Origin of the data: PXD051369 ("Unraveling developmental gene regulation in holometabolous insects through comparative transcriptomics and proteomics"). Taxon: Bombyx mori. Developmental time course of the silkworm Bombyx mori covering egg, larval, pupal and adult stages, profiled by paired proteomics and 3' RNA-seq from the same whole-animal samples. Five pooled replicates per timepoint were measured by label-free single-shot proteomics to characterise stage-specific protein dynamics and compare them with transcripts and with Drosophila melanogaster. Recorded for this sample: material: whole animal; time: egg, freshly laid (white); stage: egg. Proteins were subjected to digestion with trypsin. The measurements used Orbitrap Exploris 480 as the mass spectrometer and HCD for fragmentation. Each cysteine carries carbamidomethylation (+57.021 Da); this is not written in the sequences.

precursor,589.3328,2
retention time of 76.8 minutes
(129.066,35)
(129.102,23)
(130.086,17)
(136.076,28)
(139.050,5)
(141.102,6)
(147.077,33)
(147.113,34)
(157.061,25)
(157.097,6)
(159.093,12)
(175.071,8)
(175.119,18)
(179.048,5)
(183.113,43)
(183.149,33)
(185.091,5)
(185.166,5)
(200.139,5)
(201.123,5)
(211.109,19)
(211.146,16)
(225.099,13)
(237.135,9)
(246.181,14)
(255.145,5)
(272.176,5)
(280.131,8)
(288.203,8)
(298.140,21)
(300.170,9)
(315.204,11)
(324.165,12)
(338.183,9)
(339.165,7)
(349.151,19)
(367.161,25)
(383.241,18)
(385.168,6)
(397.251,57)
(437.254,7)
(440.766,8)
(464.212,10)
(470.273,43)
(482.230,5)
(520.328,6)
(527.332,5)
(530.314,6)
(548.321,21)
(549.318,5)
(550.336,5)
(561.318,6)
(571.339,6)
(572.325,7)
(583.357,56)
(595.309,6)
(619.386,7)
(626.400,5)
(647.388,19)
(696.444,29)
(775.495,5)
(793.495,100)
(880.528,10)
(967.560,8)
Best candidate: [Gln->pyro-Glu]-QVSSPLLSHVK
Match probability: 99%
PTMs: cyclisation to pyroglutamate on the N-terminus
Calculated monoisotopic mass: 1176.6503 Da
Error: +0.7 ppm
Explained intensity: 76%
Neutral mass: 1176.651 Da
Order taken from the database: Q1-V2
Fragment ions:
(129.066,35) [unassigned]
(129.102,23) [y1-18]
(130.086,17) [y1-17]
(136.076,28) [unassigned]
(139.050,5) [unassigned]
(141.102,6) [unassigned]
(147.077,33) [int(SS-28)]
(147.113,34) [y1]
(157.061,25) [int(SS-18)]
(157.097,6) [int(SP-28)]
(159.093,12) [unassigned]
(175.071,8) [int(SS)]
(175.119,18) [unassigned]
(179.048,5) [unassigned]
(183.113,43) [a2]
(183.149,33) [int(PL-28)]
(185.091,5) [int(SP)]
(185.166,5) [unassigned]
(200.139,5) [unassigned]
(201.123,5) [int(LS)]
(211.109,19) [b2]
(211.146,16) [int(PL)]
(225.099,13) [int(SH)]
(237.135,9) [int(HV)]
(246.181,14) [y2]
(255.145,5) [unassigned]
(272.176,5) [unassigned]
(280.131,8) [b3-18]
(288.203,8) [unassigned]
(298.140,21) [b3]
(300.170,9) [unassigned]
(315.204,11) [unassigned]
(324.165,12) [int(SHV)]
(338.183,9) [int(LSH)]
(339.165,7) [unassigned]
(349.151,19) [unassigned]
(367.161,25) [b4-18]
(383.241,18) [y3]
(385.168,6) [b4]
(397.251,57) [y7^2+]
(437.254,7) [int(LSHV)]
(440.766,8) [y8^2+]
(464.212,10) [b5-18]
(470.273,43) [y4]
(482.230,5) [b5]
(520.328,6) [unassigned]
(527.332,5) [unassigned]
(530.314,6) [unassigned]
(548.321,21) [int(PLLSH)]
(549.318,5) [unassigned]
(550.336,5) [unassigned]
(561.318,6) [unassigned]
(571.339,6) [unassigned]
(572.325,7) [unassigned]
(583.357,56) [y5]
(595.309,6) [b6]
(619.386,7) [unassigned]
(626.400,5) [unassigned]
(647.388,19) [int(PLLSHV)]
(696.444,29) [y6]
(775.495,5) [unassigned]
(793.495,100) [y7]
(880.528,10) [y8]
(967.560,8) [y9]